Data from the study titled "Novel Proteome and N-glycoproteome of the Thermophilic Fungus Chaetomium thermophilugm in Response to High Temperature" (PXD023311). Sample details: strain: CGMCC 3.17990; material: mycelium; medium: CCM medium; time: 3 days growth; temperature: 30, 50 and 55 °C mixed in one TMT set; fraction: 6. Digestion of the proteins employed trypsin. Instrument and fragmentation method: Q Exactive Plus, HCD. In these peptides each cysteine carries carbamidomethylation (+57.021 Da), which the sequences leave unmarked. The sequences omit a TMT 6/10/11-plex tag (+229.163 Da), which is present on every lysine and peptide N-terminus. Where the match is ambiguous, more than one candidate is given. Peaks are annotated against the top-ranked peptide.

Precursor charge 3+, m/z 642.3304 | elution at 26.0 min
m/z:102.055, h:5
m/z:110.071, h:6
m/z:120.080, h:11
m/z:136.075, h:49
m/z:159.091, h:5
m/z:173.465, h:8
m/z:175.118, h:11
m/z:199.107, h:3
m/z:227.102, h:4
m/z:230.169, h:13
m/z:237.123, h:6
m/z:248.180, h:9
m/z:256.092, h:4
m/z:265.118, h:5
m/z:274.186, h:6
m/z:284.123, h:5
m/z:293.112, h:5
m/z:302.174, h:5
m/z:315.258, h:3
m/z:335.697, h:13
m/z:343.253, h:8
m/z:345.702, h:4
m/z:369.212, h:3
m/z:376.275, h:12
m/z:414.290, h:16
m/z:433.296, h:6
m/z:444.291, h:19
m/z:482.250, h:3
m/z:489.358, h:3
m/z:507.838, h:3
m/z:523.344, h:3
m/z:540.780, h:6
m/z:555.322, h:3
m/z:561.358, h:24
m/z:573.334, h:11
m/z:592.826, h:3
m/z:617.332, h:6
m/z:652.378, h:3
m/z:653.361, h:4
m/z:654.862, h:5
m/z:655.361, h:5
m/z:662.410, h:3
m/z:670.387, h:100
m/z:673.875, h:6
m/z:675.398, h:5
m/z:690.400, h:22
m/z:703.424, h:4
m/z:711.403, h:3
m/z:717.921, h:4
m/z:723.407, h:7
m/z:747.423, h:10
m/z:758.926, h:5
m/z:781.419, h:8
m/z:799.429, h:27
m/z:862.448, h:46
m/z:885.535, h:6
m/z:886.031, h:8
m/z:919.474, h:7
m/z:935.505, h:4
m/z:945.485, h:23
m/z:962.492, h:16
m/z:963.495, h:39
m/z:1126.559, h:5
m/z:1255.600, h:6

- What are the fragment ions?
  y1 +R 175.118
y2 +V 274.186
y4 +GI 444.291
y5 +E 573.334
y6 +P 670.387
y6^2 335.697
y7 +E 799.429
y8 +Y 962.492
b1 +I 343.253
b2 +A 414.290
b3 +F 561.358
b4 +E 690.400
b5 +G 747.423
b6 +D 862.448
b7 +T 963.495
b8 +Y 1126.559
b9 +E 1255.600
y5-18 555.322
y6-18 652.378
y6-17 653.361
y7-18 781.419
b7-18 945.485
a1 315.258
a4 662.410
a7 935.505
internal EP-28 199.107
internal EP 227.102
internal TY-28 237.123
internal TY 265.118
internal PEG 284.123
internal YE 293.112
E immonium 102.055
F immonium 120.080
Y immonium 136.075
intact tag 230.169

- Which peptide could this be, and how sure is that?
    IAFEGDTYEPEGIVR, 99%

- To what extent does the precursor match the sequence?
  theoretical_mz=642.3333; error=-4.5 ppm.

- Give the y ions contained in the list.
  y1, y2, y4, y5, y6, y7 and y8.

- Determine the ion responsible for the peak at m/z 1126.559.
  mz=1126.559; ion=b8; description=the first 8 residues (IAFEGDTY), charge 1+